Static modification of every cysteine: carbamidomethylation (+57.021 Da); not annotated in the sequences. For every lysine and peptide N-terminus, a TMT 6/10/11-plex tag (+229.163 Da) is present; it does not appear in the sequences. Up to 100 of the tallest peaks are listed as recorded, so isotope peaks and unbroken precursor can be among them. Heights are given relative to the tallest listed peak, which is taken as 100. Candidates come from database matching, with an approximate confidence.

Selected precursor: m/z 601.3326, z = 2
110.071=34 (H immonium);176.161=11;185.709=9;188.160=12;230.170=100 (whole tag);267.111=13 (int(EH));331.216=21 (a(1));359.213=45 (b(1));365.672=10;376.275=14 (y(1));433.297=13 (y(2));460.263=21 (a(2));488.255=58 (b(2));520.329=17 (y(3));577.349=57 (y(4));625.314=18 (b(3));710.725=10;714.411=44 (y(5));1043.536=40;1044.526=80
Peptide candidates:
1. EEHGSGK [confident]
PTMs: only the fixed ones
Theoretical neutral mass: 1200.6504 Da
Backbone bonds with an ion: 6 of 6
Organism: Homo sapiens

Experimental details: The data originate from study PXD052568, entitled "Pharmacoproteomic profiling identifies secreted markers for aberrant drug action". This one is from Homo sapiens. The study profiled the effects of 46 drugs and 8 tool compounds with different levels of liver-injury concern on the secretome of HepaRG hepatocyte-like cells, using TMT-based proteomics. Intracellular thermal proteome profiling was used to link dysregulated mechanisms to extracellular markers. Secretome or cell samples prepared by SP3 with trypsin/LysC digestion, TMT or TMTpro labelling, and high-pH reversed-phase fractionation. Nano-LC C18 (50 cm) separation, data-dependent HCD on Q Exactive or Orbitrap Fusion Lumos. Recorded for this sample: strain: HepaRG. Cleaved with trypsin.